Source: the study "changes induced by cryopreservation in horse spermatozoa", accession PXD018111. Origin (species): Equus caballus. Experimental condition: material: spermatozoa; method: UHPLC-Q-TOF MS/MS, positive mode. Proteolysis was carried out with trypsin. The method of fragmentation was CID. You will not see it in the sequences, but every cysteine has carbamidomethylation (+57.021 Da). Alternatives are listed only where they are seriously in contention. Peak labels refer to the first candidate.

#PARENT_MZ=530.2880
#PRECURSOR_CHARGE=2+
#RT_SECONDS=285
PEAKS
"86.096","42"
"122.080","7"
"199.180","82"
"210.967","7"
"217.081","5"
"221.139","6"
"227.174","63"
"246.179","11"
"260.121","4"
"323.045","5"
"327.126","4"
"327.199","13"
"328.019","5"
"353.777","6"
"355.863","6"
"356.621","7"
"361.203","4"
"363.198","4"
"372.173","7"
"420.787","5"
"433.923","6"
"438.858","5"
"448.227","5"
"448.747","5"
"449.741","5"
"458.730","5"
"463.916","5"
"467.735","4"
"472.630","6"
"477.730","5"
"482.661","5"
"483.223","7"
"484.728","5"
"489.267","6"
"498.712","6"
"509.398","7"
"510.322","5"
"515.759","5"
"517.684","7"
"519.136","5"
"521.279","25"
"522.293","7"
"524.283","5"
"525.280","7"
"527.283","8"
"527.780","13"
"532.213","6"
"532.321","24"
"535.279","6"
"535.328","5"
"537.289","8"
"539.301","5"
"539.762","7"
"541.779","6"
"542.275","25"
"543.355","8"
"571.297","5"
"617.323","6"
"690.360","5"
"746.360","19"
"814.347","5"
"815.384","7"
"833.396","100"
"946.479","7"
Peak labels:
  246.18 y_2
  361.20 y_3
  489.27 y_4
  617.32 y_5
  746.36 y_6
  833.40 y_7
  946.48 y_8
  227.17 b_2
  571.30 b_5
  815.38 y_7-H2O
  199.18 a_2
  521.28 p-H2O^2
  217.08 int(SE)
  86.10 Imm-L/I
Top candidate: LLSEQQDVK - almost certain
Mods: none | Molecular formula: C45H78N12O17 | Calculated mass: 1058.5608 Da | Share of listed intensity explained: 53% | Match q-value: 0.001 | Protein's organism: Equus caballus | Observed mass: 1058.561 Da